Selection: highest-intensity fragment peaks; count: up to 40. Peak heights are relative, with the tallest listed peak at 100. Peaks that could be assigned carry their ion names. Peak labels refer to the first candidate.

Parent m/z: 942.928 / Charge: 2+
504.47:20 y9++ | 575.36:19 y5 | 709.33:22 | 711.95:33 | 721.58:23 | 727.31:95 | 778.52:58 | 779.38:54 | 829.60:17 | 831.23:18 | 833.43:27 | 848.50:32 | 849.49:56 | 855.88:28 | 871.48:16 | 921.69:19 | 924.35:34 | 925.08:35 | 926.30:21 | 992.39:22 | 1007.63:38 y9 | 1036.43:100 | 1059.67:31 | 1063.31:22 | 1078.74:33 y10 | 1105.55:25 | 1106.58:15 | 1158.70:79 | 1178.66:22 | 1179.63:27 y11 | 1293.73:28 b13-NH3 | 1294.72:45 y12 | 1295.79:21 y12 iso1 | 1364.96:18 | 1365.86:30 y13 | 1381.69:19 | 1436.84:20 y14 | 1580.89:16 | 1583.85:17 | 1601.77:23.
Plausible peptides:
  FADN[Deamidated]AADTADIGFDAQ[Deamidated]LK, 0.55
  FADNAADTADIGFDAQ[Deamidated]LK as its M+1 isotope, 0.35
From protein: Flagellin (hag, P02968); Protein's organism: Bacillus subtilis; Observed mass: 1883.841 Da

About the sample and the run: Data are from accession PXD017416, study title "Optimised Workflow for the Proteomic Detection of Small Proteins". The material is from Bacillus subtilis subsp. subtilis str. 168. Recorded for this sample: strain: 168 trp+; material: cells (intracellular proteins); extract: Lys-C digest; method: LTQ Orbitrap Elite, CID. The experiment used CID for fragmentation. Fragment masses are of low resolution, good to about 0.5 m/z.